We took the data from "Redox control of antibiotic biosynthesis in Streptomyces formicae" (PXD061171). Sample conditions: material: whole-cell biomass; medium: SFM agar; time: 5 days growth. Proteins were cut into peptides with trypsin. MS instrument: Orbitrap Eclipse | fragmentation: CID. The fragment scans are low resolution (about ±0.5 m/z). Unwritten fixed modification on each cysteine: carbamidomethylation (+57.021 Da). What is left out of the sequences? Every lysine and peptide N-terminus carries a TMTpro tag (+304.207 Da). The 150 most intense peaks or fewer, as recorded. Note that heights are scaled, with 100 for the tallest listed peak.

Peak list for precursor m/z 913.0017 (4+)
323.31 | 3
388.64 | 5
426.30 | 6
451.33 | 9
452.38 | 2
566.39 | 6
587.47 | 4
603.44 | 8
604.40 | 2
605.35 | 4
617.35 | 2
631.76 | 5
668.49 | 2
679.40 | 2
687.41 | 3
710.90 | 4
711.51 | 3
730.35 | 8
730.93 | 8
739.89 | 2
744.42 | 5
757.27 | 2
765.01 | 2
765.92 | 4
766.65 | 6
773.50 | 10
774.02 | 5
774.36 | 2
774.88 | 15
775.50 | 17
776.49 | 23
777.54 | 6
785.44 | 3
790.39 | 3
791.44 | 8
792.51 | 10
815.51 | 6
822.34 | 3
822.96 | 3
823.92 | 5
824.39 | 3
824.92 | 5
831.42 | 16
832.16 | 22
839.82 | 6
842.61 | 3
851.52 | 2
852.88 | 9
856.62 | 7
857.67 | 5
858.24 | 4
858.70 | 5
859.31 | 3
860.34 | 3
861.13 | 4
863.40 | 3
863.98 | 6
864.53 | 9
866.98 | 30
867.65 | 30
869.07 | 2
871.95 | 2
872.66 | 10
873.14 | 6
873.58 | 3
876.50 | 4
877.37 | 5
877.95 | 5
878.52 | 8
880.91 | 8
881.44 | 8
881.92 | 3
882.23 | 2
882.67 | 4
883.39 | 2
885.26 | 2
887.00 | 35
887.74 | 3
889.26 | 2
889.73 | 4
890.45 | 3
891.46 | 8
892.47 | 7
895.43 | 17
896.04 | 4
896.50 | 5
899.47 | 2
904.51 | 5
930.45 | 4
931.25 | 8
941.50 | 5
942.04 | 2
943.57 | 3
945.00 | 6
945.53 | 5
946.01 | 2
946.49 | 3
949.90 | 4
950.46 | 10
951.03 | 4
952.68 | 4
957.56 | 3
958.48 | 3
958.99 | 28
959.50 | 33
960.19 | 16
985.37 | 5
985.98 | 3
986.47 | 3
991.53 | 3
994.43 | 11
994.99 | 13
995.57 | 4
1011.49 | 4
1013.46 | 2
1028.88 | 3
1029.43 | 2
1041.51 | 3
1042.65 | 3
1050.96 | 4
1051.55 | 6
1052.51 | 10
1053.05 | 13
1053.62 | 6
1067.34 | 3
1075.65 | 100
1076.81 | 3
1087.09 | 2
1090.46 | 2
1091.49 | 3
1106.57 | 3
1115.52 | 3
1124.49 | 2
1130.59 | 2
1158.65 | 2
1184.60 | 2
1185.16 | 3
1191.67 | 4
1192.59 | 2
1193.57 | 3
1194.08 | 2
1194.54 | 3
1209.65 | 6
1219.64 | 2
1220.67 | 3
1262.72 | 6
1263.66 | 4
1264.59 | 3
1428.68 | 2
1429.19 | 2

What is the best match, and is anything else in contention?
1. LNAPGVTSFAGTGALAGVNTPLAGTDTNPLDK (confidence 99%)

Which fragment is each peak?
451.33: y1
452.38: y1 isotope
566.39: y2
603.44: b3
604.40: b3 isotope
679.40: y3
773.50: y12++
774.88: b14++
776.49: y4
777.54: y4 isotope
831.42: b15++
856.62: b6
857.67: b6 isotope
866.98: b16++
890.45: y5
895.43: b17++
957.56: b7
959.50: y16++
991.53: y6
994.99: y17++
1053.05: b20++
1191.67: b9
1192.59: b9 isotope
1262.72: b10
1263.66: b10 isotope